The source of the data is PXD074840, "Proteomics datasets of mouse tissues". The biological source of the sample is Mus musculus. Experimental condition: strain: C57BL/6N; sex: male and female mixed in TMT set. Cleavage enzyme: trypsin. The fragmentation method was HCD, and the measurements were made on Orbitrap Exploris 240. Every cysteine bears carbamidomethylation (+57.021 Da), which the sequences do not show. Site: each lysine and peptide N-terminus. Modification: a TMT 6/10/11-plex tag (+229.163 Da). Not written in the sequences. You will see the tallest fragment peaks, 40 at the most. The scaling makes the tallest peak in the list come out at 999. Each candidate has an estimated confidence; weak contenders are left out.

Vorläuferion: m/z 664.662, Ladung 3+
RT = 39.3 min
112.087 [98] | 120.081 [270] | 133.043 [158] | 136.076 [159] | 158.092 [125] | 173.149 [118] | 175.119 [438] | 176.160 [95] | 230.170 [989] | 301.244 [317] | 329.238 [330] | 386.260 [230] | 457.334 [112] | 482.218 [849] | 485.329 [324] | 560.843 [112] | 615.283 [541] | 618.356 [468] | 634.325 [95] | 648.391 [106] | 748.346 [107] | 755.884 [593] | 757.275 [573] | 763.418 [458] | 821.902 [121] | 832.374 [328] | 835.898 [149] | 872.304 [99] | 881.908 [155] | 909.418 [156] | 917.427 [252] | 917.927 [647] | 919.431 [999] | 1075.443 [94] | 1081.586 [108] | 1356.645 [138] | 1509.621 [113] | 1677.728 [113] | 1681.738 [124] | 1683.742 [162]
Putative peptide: VGVYDKDCDCFR
P(correct): 0.99
Mods: only the fixed ones
Molecular formula: C80[13C]8H136N20[15N]2O26S2
Cleavages seen: 10 of 11
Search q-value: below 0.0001
Source protein: Meprin A subunit alpha (Mep1a, P28825)
Taxon: Mus musculus
Precursor neutral mass: 1990.964 Da
What each peak is: 112.087 (imm. R-NH3) | 120.081 (imm. F) | 133.043 (imm. C(cam)) | 136.076 (imm. Y) | 158.092 (y1-NH3) | 175.119 (y1) | 230.170 (cleaved tag) | 301.244 (a1) | 329.238 (b1) | 386.260 (b2) | 457.334 (a3) | 482.218 (y3) | 485.329 (b3) | 560.843 (b6++) | 615.283 (y7++) | 618.356 (b7++) | 648.391 (b4) | 748.346 (internal DKDC) | 755.884 (b9++) | 757.275 (y5) | 763.418 (b5) | 832.374 (y11++) | 835.898 (b10++) | 872.304 (y6)